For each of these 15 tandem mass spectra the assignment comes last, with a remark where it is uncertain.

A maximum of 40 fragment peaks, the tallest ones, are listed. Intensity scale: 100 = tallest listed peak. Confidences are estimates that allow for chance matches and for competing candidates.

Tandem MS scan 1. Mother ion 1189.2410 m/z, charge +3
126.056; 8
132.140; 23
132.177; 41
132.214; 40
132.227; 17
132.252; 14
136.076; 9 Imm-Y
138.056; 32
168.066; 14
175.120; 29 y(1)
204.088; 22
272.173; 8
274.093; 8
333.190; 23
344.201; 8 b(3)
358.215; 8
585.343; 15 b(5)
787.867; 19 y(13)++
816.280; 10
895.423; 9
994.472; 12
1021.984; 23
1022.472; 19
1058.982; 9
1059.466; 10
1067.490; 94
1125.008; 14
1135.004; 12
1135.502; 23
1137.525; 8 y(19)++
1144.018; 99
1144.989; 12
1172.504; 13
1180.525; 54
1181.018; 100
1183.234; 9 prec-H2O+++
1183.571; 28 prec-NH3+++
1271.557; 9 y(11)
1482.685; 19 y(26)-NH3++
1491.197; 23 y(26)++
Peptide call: VPFLQPPGQSQLQASYVEFRPSQGC(+57.02)SPGYYR plus a sodium ion in place of a proton (+21.982 Da), site not determined (possible, 40%)

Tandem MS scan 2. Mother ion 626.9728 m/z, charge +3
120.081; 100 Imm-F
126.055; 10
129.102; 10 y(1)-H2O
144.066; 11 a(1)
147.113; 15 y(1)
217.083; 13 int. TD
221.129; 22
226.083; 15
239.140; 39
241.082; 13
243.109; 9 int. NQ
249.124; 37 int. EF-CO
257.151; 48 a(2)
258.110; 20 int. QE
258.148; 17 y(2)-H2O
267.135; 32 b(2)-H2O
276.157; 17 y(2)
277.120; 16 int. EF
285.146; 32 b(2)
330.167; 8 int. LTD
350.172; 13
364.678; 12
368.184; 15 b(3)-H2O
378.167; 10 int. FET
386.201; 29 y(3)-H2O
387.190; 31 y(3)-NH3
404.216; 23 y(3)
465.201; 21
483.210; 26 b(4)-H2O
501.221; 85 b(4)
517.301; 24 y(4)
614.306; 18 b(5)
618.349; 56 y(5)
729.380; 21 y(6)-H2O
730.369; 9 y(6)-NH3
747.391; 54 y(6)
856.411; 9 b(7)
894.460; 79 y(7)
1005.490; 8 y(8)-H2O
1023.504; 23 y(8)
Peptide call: (+42.01)-ELTDLNQEFETLQEK (probable, 90%)

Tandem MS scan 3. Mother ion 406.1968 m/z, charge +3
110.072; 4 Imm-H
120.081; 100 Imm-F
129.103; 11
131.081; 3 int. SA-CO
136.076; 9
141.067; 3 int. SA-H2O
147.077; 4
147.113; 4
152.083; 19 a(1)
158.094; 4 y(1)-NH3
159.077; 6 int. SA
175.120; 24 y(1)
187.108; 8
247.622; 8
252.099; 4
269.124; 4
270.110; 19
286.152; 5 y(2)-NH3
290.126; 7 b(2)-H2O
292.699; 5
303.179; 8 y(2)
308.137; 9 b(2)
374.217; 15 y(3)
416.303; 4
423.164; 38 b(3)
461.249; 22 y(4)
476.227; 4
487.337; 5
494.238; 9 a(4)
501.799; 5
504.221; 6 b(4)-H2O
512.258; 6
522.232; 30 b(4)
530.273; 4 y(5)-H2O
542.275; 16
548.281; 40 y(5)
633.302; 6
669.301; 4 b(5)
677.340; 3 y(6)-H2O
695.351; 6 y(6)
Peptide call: (+42.01)-HQDVFSSAQR (probable, 90%)

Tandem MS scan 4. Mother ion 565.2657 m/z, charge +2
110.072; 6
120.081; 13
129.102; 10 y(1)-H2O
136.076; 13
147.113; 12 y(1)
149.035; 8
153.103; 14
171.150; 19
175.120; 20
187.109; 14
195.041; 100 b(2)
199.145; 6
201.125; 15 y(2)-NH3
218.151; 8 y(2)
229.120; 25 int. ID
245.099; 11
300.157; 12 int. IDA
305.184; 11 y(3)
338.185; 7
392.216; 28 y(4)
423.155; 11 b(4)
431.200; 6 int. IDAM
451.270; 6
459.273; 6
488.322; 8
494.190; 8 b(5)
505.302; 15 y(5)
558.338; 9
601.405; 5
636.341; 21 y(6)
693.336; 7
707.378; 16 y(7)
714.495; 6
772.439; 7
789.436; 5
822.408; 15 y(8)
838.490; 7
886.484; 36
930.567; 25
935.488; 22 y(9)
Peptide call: GDIDAMISSAK and a sodium ion in place of a proton (+21.982 Da), position not fixed by the fragments (probable, 90%)

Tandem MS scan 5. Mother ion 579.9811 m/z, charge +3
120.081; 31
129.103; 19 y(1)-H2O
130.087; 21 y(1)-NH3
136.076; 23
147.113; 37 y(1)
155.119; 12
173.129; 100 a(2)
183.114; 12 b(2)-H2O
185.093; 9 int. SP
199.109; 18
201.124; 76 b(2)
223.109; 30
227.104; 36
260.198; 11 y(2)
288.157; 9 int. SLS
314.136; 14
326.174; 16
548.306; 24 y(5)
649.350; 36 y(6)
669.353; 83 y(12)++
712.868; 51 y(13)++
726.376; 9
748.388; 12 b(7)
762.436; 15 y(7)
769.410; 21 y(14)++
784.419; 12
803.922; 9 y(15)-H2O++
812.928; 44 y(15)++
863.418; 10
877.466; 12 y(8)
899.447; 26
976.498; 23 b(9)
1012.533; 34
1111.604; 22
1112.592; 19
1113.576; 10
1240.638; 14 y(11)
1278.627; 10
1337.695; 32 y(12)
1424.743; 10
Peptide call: LSLSPEVLDLTSNSLK with a sodium ion in place of a proton (+21.982 Da) (unlocalised) (probable, 90%)

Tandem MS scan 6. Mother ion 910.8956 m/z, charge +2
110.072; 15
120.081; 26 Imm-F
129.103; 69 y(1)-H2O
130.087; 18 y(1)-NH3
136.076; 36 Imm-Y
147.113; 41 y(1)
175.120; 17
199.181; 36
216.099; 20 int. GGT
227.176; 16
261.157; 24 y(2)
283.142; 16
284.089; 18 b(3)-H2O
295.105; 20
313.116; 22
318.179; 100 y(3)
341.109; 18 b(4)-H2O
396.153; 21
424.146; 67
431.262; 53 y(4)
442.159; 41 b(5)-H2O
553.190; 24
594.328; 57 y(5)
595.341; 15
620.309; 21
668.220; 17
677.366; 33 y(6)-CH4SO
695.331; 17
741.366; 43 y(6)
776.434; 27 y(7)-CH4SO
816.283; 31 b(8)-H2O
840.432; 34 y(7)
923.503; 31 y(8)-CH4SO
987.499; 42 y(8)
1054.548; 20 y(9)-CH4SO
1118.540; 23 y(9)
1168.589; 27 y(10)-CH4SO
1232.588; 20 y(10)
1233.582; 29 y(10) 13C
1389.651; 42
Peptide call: EN(+0.98)GGTENMFVM(+15.99)YLGNK (confident, 99%)

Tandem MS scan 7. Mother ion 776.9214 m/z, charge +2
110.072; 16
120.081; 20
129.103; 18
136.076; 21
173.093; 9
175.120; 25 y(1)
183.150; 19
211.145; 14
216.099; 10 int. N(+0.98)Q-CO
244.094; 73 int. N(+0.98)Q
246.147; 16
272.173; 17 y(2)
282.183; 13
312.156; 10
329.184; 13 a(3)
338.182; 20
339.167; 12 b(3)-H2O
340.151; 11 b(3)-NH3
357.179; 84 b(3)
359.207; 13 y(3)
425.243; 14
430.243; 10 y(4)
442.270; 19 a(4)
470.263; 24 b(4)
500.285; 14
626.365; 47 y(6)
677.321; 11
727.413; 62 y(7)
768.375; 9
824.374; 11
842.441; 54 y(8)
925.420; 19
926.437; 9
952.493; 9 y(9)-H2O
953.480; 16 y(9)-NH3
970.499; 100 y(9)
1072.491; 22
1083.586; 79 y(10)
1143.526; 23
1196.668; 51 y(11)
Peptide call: IN(+0.98)QLLQDTPVASPR (probable, 95%)

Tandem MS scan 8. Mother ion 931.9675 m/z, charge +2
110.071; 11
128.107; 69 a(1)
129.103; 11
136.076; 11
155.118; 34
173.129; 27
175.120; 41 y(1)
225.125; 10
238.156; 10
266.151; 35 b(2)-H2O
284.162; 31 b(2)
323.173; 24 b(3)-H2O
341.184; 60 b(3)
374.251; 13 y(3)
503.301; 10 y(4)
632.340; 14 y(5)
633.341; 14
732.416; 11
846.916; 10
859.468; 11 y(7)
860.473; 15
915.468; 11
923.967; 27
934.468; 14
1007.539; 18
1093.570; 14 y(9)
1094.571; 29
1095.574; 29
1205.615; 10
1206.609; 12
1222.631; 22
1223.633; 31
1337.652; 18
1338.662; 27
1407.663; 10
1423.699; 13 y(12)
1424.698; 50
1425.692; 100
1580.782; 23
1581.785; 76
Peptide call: (+42.01)-LQGVSDQSFQVEEAKR (probable, 85%)

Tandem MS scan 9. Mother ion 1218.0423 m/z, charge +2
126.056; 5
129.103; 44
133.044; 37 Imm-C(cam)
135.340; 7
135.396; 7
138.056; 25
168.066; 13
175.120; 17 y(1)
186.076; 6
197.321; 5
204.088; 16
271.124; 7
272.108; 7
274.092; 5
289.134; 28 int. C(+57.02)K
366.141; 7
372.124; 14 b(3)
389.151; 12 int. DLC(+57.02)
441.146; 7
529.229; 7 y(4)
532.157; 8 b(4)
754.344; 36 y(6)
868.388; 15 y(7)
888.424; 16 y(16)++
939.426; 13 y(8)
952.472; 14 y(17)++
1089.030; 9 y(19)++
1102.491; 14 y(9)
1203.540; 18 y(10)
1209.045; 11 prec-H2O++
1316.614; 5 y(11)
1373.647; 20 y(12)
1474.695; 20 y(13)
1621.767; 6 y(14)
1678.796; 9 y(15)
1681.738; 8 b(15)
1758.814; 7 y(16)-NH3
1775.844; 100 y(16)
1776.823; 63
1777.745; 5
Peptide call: C(+39.99)DLC(+57.02)KPGFTGLTYANPQGC(+57.02)HR (likely, 75%)

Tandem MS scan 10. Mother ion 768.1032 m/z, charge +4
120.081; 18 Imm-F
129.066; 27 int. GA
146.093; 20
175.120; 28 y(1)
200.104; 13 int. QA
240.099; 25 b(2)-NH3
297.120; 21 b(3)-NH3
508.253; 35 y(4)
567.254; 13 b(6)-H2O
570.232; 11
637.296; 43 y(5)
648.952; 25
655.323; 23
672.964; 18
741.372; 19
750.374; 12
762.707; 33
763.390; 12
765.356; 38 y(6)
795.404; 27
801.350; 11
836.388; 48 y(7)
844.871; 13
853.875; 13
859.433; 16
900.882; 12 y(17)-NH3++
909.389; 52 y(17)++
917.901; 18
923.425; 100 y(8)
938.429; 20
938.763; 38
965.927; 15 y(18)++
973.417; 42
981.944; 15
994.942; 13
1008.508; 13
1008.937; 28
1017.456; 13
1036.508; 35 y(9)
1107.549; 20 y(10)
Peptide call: QQGAEAVQAQQLAEGASEQALSAQEGFER + a calcium ion in place of two protons (+37.947 Da) (site open) (possible, 40%)

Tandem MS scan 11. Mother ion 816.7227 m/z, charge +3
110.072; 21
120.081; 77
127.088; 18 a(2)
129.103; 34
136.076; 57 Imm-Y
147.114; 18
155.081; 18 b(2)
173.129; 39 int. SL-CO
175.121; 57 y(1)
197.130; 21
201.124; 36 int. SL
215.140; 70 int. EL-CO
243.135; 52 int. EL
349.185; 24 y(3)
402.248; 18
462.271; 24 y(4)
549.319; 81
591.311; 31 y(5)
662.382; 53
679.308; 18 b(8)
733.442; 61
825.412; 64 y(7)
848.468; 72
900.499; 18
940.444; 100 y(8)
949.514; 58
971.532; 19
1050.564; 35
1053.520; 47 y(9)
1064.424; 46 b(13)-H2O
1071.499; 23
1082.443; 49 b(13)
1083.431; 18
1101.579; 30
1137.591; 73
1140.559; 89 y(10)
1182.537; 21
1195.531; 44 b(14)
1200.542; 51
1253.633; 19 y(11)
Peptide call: GPP(+15.99)GP(+15.99)P(+15.99)GASGDGSLLSLDYAELSSR (unlikely, 30%); or GP(+15.99)P(+15.99)GPP(+15.99)GASGDGSLLSLDYAELSSR (unlikely, 5%)

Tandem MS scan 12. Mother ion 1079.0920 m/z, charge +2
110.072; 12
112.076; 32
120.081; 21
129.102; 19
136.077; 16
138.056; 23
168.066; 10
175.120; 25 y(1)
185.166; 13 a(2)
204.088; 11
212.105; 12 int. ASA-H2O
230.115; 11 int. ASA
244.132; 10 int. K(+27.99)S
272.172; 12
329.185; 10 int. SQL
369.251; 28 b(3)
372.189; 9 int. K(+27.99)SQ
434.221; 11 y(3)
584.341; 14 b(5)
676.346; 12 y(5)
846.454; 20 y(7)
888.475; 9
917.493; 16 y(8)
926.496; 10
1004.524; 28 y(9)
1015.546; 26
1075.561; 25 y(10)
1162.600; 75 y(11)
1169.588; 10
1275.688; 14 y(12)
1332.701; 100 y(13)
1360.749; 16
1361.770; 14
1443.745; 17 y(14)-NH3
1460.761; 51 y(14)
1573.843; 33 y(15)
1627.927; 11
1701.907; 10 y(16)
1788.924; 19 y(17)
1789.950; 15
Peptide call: LVK(+27.99)SQLQGLSASAGLLEQMR (probable, 85%)

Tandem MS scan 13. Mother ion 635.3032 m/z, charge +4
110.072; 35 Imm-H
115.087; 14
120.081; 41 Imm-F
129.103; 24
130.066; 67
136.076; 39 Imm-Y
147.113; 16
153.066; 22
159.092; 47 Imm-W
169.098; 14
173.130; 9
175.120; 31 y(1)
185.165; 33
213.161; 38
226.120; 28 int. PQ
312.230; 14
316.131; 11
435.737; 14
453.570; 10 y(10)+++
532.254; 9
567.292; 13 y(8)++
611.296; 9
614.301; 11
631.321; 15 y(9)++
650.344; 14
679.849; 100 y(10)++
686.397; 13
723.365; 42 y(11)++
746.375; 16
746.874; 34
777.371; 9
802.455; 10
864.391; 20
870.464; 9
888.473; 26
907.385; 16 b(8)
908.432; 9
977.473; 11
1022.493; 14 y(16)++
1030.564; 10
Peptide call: LN(+0.98)EHPSNNWSPQLSYFEYRR (likely, 75%); or LNEHPSNN(+0.98)WSPQLSYFEYRR (unlikely, 5%); or LNEHPSN(+0.98)NWSPQLSYFEYRR (unlikely, 5%)

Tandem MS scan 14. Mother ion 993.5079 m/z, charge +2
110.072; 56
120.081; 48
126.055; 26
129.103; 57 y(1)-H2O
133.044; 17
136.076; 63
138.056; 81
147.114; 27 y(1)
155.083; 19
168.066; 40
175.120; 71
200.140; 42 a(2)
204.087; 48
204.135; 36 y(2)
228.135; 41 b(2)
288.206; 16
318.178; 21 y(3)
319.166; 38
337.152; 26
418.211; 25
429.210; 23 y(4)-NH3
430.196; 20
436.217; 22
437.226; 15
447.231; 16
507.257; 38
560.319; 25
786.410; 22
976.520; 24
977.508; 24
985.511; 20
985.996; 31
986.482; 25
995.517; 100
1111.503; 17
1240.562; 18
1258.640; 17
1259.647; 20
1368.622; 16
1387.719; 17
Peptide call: NLGNW(+15.99)KEEAQQLLQNGK (unlikely, 25%)

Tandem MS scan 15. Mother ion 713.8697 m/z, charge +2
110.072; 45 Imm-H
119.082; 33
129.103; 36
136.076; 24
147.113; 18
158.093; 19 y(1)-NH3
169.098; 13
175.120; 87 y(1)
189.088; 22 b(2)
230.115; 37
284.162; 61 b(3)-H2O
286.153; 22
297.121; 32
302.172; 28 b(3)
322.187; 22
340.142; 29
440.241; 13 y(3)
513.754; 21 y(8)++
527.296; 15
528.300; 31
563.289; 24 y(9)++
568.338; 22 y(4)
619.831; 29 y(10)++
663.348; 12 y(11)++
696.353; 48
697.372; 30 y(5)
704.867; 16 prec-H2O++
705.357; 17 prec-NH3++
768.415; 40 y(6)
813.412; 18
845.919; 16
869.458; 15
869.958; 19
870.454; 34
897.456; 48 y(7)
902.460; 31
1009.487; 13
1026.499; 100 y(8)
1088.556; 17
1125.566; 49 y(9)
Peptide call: TSLVEEAEKH(+57.02)AR (likely, 70%)

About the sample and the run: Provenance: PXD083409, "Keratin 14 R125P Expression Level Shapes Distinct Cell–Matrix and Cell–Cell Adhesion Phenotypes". Derived from Homo sapiens. Conditions of this sample: material: integrin adhesion complexes from keratinocytes; time: 72 h culture; extract: DTBP-crosslinked integrin adhesion complex isolation, in-gel trypsin digestion. The protease here was trypsin. Mass spectrometer: Q Exactive HF.